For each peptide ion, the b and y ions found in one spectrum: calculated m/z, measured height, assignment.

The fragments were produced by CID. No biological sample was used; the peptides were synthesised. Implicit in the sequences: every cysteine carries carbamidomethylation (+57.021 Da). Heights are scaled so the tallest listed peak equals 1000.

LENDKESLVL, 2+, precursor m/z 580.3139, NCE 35
231.170 110 "y2+",
243.134 80 "b2+",
300.653 10 "b5++",
357.177 20 "b3+",
431.286 10 "y4+",
465.232 220 "b8++",
472.204 50 "b4+",
514.767 1000 "b9++",
523.772 20 "y9++",
600.299 50 "b5+",
688.424 20 "y6+",
729.341 40 "b6+",
803.451 20 "y7+",
816.373 40 "b7+",
917.494 190 "y8+",
929.457 530 "b8+",
1028.526 180 "b9+"

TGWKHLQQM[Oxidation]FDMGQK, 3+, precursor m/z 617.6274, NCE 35
232.120 29 "y4++",
275.171 29 "y2+",
332.193 171 "y3+",
345.156 114 "b3+",
362.200 29 "b6++",
363.168 29 "y6++",
426.230 314 "b7++",
436.686 114 "y7++",
463.233 1000 "y4+",
473.251 143 "b4+",
490.259 257 "b8++",
500.715 257 "y8++",
563.777 229 "b9++",
564.744 628 "y9++",
578.260 400 "y5+",
637.311 314 "b10++",
689.816 457 "y11++",
694.824 1000 "b11++",
723.394 371 "b6+",
725.329 400 "y6+",
753.863 714 "y12++",
760.345 143 "b12++",
788.855 229 "b13++",
846.903 286 "y13++",
851.452 286 "b7+",
852.885 428 "b14++",
872.364 343 "y7+",
875.414 200 "y14++",
979.511 57 "b8+",
1000.423 200 "y8+"

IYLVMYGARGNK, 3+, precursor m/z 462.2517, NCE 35
277.155 120 "b2+",
383.204 10 "y7++",
390.239 30 "b3+",
448.724 60 "y8++",
498.258 130 "y9++",
554.800 1000 "y10++",
636.332 180 "y11++"

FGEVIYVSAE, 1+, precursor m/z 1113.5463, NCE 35
405.198 10 "y4+",
433.208 50 "b4+",
546.292 70 "b5+",
568.261 130 "y5+",
681.345 110 "y6+",
709.356 350 "b6+",
780.414 290 "y7+",
808.424 1000 "b7+",
895.456 280 "b8+",
909.456 20 "y8+",
966.493 790 "b9+"

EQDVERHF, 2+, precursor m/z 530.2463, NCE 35
166.086 88 "y1+",
258.108 44 "b2+",
294.648 11 "y4++",
303.145 110 "y2+",
344.182 154 "y5++",
373.135 55 "b3+",
401.696 88 "y6++",
447.707 1000 "b7++",
459.246 319 "y3+",
465.725 374 "y7++",
472.204 33 "b4+",
588.289 406 "y4+",
601.246 33 "b5+",
687.357 253 "y5+",
757.348 132 "b6+",
802.384 450 "y6+",
894.406 88 "b7+"

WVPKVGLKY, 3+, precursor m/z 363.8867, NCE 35
182.081 20 "y1+",
240.644 40 "y4++",
286.155 130 "b2+",
290.179 70 "y5++",
402.753 1000 "y7++",
452.287 130 "y8++",
480.282 60 "y4+",
579.350 20 "y5+"

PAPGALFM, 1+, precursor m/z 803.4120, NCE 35
394.208 50 "b5+",
507.293 150 "b6+",
635.322 1000 "y6+",
654.361 210 "b7+",
706.359 20 "y7+"

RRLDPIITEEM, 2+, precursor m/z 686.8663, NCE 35
279.101 30 "y2+",
313.210 90 "b2+",
376.232 30 "b6++",
408.144 20 "y3+",
426.294 40 "b3+",
432.774 50 "b7++",
483.298 30 "b8++",
509.191 50 "y4+",
541.320 1000 "b4+",
547.819 270 "b9++",
612.341 290 "b10++",
622.275 140 "y5+",
638.373 10 "b5+",
735.359 10 "y6+",
751.457 10 "b6+",
832.412 690 "y7+",
864.541 20 "b7+",
947.439 20 "y8+"

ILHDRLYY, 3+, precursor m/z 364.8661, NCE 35
182.081 250 "y1+",
182.621 30 "b3++",
227.175 10 "b2+",
318.185 20 "b5++",
345.145 30 "y2+",
374.727 100 "b6++",
433.711 40 "y6++",
456.259 1000 "b7++",
490.253 390 "y7++",
748.446 40 "b6+"

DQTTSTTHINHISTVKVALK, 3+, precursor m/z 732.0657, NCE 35
244.093 80 "b2+",
329.237 10 "y6++",
331.234 20 "y3+",
345.140 50 "b3+",
430.302 40 "y4+",
446.188 10 "b4+",
479.818 30 "y9++",
493.233 10 "b9++",
533.220 20 "b5+",
548.348 30 "y10++",
550.254 10 "b10++",
558.397 50 "y5+",
605.369 70 "y11++",
618.784 200 "b11++",
634.268 40 "b6+",
657.466 110 "y6+",
661.911 120 "y12++",
675.326 260 "b12++",
718.842 50 "b13++",
758.513 30 "y7+",
769.366 10 "b14++",
780.965 100 "y14++",
818.900 30 "b15++",
831.489 170 "y15++",
845.545 250 "y8+",
872.374 20 "b8+",
875.005 420 "y16++",
925.528 560 "y17++",
932.482 30 "b17++",
958.630 140 "y9+",
968.000 180 "b18++",
976.052 1000 "y18++",
985.458 30 "b9+",
1024.542 150 "b19++",
1099.501 40 "b10+",
1209.731 20 "y11+",
1236.560 20 "b11+"

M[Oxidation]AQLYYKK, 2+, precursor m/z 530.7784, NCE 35
219.080 286 "b2+",
275.208 214 "y2+",
347.138 571 "b3+",
421.742 214 "y6++",
438.271 500 "y3+",
457.726 143 "b7++",
460.222 286 "b4+",
601.334 929 "y4+",
623.286 286 "b5+",
714.419 1000 "y5+",
786.349 357 "b6+",
842.477 786 "y6+",
913.514 214 "y7+",
914.444 286 "b7+"